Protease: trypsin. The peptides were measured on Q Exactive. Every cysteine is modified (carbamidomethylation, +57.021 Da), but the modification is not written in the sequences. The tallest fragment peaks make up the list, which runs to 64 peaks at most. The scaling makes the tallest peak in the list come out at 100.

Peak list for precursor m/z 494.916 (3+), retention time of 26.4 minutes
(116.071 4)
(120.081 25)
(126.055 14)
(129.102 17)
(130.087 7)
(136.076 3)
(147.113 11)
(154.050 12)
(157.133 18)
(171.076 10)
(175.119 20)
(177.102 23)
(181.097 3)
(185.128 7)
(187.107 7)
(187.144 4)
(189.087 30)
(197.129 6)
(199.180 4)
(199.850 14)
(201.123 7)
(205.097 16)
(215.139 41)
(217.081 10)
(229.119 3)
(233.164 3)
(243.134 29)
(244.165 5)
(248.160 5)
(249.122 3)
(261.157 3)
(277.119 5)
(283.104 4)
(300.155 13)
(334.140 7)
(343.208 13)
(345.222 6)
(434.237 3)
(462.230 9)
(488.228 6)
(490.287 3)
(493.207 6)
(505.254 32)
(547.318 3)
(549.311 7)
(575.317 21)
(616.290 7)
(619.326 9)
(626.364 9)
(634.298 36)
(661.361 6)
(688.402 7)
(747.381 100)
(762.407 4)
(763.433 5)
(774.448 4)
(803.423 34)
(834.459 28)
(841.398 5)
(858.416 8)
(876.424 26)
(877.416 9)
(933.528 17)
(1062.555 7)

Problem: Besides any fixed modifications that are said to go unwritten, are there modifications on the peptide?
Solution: None to report.

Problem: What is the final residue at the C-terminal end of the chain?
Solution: Lysine, written K.

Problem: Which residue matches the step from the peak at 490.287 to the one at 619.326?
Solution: The gap comes to 129.039. The residue that fits is glutamate (E), residue mass 129.043.

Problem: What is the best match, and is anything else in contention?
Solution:
  SEGFEVSKEELTK (0.99)

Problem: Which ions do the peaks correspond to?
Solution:
mz,ion
116.071,y(2)-NH3^2
120.081,imm. F
129.102,y(1)-H2O
130.087,y(1)-NH3
147.113,y(1)
189.087,a(2)
217.081,b(2)
248.160,y(2)
488.228,b(9)-H2O^2
490.287,y(4)
619.326,y(5)
834.459,y(7)
933.528,y(8)
1062.555,y(9)

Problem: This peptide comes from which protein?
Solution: Profilin (Q6QEJ7), residues 33 to 45 (shared; other genes: 1).

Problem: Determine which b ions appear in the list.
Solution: b2.